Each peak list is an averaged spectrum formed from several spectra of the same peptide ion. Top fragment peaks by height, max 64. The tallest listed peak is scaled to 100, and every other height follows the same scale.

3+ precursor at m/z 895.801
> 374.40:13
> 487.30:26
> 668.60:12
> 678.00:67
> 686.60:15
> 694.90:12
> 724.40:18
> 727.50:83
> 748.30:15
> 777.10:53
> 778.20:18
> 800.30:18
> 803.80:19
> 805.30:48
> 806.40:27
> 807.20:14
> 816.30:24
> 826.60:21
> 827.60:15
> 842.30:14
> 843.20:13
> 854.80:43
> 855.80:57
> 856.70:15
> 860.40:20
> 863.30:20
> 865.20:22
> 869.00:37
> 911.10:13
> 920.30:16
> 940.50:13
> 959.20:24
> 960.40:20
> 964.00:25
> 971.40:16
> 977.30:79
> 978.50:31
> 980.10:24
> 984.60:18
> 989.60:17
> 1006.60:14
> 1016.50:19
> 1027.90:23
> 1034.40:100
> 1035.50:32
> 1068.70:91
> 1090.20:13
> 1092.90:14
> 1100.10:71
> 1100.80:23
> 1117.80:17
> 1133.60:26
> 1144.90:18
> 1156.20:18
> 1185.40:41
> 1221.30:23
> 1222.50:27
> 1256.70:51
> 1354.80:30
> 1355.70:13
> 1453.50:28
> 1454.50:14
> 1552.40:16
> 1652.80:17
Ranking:
* TGTLAEIGQLADLAVVVGGDGNM[Oxidation]LGAAR 0.90
Share of listed intensity explained: 46%
Bonds covered: 12 of 27
Protein match: NAD kinase (nadK, P0A7B3)
Location: 54-81
Residues whose order the peaks leave open: T1-L10, D12-A14, N22-M23, L24-G25, A26-R28
Ions assigned: y(5) at 487.30, b(14) 2+ at 678.00, b(15) 2+ at 727.50, y(7) at 748.30, b(16) 2+ at 777.10, y(8) at 805.30, y(8) isotope at 806.40, y(17) 2+ at 816.30, b(17) 2+ at 826.60, b(18) 2+ at 854.80, y(9) at 920.30, y(10) at 977.30, b(10) at 984.60, y(11) at 1034.40, y(11) isotope at 1035.50, b(23) 2+ at 1100.10, y(12) at 1133.60, b(25) 2+ at 1185.40, b(14) at 1354.80, b(14) isotope at 1355.70

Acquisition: The origin of the sample is Escherichia coli. These are CID spectra. The fragment scans are low resolution (about ±0.5 m/z).